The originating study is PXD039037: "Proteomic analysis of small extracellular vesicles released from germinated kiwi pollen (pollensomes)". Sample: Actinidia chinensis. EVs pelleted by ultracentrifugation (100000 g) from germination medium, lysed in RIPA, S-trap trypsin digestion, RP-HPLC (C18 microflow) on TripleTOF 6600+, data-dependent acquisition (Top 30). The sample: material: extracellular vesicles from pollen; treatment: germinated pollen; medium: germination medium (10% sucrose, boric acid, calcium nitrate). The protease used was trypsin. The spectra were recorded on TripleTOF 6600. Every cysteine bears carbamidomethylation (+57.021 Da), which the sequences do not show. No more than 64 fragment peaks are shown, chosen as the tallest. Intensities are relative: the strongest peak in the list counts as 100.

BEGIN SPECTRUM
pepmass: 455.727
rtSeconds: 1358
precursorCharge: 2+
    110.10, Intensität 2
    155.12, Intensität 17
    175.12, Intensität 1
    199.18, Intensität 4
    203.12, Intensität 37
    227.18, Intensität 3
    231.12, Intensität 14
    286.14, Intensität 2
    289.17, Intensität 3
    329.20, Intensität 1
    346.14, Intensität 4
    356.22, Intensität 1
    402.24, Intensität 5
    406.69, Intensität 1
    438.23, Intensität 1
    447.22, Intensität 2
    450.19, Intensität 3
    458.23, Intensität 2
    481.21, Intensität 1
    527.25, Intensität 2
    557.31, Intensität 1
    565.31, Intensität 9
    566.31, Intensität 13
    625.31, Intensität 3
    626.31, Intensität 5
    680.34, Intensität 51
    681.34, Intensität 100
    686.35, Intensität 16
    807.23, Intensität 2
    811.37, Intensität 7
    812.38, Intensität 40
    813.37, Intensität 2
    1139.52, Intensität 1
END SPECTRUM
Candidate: VMDYINR
P(correct): 99%
Competing matches: none in contention
Mods: none; Molecular formula: C39H63N11O12S; Share of listed intensity explained: 37%; Bonds covered: 6 of 6; Precursor neutral mass: 909.439 Da
Fragment ions: y1 at 175.12, a2 at 203.12, b2 at 231.12, y2 at 289.17, b3 at 346.14, y3 at 402.24, y4 at 565.31, y5 at 680.34, y6 at 811.37